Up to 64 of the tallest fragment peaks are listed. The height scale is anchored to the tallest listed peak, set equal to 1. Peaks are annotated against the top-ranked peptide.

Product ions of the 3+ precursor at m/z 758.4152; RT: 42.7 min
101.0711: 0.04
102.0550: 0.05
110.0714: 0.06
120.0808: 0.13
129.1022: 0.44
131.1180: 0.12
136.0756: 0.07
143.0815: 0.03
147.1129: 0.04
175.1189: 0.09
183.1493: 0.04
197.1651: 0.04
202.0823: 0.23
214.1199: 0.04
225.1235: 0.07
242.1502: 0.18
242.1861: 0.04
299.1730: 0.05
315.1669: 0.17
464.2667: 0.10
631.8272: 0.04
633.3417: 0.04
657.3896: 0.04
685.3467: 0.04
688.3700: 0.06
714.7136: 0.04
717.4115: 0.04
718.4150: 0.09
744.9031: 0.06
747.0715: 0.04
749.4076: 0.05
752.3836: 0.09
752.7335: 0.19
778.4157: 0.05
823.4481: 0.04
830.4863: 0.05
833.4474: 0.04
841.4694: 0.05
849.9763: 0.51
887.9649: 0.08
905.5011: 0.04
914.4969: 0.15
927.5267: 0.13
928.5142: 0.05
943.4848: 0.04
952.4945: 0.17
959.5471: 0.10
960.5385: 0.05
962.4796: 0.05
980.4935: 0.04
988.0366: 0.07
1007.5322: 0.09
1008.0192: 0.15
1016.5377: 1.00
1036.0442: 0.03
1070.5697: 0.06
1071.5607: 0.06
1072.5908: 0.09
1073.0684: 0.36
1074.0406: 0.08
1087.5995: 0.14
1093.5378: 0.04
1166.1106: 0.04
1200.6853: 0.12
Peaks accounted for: Imm-Q = 101.07, Imm-E = 102.06, y1 = 175.12, b2 = 242.19, y6 = 718.42, prec-NH3+++ = 752.73, b13++ = 778.42, y14++ = 823.45, y7 = 833.45, y15++ = 887.96, y16-H2O++ = 943.48, y16++ = 952.49, y8 = 962.48, y17-H2O++ = 1007.53, y17-NH3++ = 1008.02, y17++ = 1016.54, y18++ = 1073.07, y9 = 1093.54
Hits:
1. KLQEELLRGLMEDTISLER (0.99)
Theoretical neutral mass: 2272.2097 Da | Mass error: +6.2 ppm | Intensity explained: 39% | Protein's organism: Akkermansia muciniphila | Observed mass: 2272.224 Da | Order taken from the database: L6-L10, T14-E18
Another precursor seems to contribute: SNILQELEAEIKK, 2+, precursor 757.93. Ions: y1 = 147.11, b2 = 202.08, b3 = 315.17, y6 = 717.41, y8 = 959.55, y9 = 1087.60, y10 = 1200.69

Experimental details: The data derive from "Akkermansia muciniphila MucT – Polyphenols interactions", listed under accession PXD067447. Species of origin: Akkermansia muciniphila ATCC BAA-835. Sample conditions: strain: MucT (ATCC BAA-835); material: cells; medium: basal medium; treatment: vehicle control; time: 12 h. Enzymatic digestion was performed using trypsin. Fragmentation was carried out by HCD, with Orbitrap Exploris 480 as the instrument.